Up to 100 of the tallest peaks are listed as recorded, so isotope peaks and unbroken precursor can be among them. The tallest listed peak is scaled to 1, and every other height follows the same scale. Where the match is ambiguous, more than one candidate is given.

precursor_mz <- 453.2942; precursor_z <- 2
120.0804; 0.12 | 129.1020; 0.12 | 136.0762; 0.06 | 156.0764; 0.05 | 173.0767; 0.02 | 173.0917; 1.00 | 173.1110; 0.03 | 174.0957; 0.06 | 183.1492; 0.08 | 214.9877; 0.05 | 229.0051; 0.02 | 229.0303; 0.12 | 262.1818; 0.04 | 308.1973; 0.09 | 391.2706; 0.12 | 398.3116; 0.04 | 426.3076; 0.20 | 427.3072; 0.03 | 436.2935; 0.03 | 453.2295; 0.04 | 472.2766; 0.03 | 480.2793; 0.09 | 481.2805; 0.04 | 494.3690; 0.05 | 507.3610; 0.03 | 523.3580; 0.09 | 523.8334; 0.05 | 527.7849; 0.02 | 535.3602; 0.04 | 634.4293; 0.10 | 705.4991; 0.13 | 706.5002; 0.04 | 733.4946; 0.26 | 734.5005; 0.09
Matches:
  KVVVPPLPG (strong, 90%)
Modifications: none; Chemical formula: C44H76N10O10; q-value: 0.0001; From protein: Sorting nexin-3 (SNX3, O60493); Position in protein: 86-94; Taxon: Homo sapiens; Residues the ladder does not order: K1-V4, P6-L7, P8-G9
Peak assignments:
y2+ 173.0917
y2+ 13C 174.0957
b5++ 262.1818
int(PPL) 308.1973
a4+ 398.3116
b4+ 426.3076
b4+ 13C 427.3072
y5+ 480.2793
y5+ 13C 481.2805
b5+ 523.3580
a7+ 705.4991
a7+ 13C 706.5002
b7+ 733.4946
b7+ 13C 734.5005

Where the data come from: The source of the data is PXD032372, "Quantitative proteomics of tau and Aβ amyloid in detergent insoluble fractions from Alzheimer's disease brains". Species of origin: Homo sapiens. The digesting enzyme was Lys-N. Fragmentation: HCD; instrument: Orbitrap Eclipse.